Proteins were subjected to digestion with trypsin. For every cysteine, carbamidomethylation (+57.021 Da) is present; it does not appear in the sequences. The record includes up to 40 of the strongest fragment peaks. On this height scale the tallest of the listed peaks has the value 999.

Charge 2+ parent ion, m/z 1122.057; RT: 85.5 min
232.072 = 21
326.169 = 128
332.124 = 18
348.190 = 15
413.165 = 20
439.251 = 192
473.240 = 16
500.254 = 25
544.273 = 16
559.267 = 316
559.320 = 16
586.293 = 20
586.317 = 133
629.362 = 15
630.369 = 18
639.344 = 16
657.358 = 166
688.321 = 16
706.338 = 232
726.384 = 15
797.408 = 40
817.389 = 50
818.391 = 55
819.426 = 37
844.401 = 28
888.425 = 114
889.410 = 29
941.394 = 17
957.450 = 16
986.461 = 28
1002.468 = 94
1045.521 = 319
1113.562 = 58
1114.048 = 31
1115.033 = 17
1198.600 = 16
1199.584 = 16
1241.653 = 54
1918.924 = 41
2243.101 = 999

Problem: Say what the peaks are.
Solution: y5 = 559.267, y6 = 706.338, y7 = 819.426, y9 = 1045.521, y11 = 1241.653, b3 = 326.169, b4 = 439.251, b5 = 586.317, b6 = 657.358, b7 = 817.389, b8 = 888.425, b9 = 1002.468, b11 = 1198.600, y6-H2O = 688.321, b6-H2O = 639.344, a6 = 629.362, precursor-NH3 2+ = 1113.562, precursor = 2243.101, internal-AC = 232.072, internal-PDEA = 413.165, internal-IFPD = 473.240

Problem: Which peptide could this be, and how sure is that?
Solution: DPIIFACANPVPEIFPDEAK (0.99)

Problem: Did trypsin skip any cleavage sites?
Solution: It has none.

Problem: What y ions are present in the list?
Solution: y5, y6, y7, y9 and y11.

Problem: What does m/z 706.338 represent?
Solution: m/z 706.338 is due to y6, that is, the last 6 residues (FPDEAK), charge 1+.